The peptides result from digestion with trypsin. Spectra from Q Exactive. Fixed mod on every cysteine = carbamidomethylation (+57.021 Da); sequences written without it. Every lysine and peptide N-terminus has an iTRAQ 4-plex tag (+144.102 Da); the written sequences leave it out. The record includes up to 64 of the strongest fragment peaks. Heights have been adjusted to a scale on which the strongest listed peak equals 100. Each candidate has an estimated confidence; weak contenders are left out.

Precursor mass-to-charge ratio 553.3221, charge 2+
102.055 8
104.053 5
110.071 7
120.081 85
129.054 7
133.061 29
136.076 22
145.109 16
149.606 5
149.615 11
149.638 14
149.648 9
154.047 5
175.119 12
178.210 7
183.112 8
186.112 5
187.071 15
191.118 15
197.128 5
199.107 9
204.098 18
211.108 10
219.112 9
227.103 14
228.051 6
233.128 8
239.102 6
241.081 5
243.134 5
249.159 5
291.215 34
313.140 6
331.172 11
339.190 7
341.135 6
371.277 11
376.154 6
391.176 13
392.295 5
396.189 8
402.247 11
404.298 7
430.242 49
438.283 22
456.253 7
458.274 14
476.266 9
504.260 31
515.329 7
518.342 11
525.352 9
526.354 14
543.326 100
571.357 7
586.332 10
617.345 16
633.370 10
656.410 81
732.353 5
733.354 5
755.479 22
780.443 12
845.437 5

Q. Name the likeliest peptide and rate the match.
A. DAVLLVFAN - almost certain

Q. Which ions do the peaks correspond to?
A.
120.081 F immonium
133.061 y(1)
145.109 whole tag
187.071 y(2)-17
191.118 internal FA-28
204.098 y(2)
219.112 internal FA
331.172 b(2)
402.247 a(3)
430.242 b(3)
515.329 a(4)
543.326 b(4)
656.410 b(5)
755.479 b(6)